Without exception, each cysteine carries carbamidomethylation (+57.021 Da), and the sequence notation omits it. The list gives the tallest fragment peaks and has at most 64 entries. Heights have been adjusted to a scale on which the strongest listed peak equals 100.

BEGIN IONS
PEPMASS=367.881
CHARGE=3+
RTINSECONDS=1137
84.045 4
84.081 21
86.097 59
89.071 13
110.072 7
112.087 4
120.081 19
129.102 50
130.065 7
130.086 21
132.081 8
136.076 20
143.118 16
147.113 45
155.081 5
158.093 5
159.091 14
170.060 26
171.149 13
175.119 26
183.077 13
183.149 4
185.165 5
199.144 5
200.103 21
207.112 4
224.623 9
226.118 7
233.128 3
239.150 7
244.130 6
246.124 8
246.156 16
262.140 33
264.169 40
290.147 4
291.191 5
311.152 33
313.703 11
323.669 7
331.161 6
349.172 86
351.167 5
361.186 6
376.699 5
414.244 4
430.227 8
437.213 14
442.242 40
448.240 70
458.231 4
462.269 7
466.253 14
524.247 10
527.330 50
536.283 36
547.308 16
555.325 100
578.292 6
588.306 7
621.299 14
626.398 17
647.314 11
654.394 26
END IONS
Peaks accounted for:
84.05 → E-H2O immonium
84.08 → K-NH3 immonium
86.10 → L/I immonium
112.09 → R-NH3 immonium
129.10 → y1-H2O
130.09 → y1-NH3
147.11 → y1
171.15 → VV-CO internal
199.14 → VV internal
224.62 → y4^2+
239.15 → b2-NH3
244.13 → y2-H2O
262.14 → y2
331.16 → y3-H2O
349.17 → y3
414.24 → a4
430.23 → y4-H2O
442.24 → b4
448.24 → y4
527.33 → a5
547.31 → y5
555.33 → b5
626.40 → a6
654.39 → b6
What it could be:
1) VREGLVVSDK [99%]
Modifications: none | Chemical formula: C47H84N14O16 | Matched intensity: 59% | Backbone bonds with an ion: 6 of 9 | Source protein: Small ribosomal subunit protein uS17 (rpsQ, Q0RRR2) | Precursor neutral mass: 1100.621 Da | Residues whose order the peaks leave open: V1-G4

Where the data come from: Source organism: Frankia alni ACN14a. Experimental condition: strain: ACN14a. Enzyme: trypsin. These spectra were measured on Q Exactive.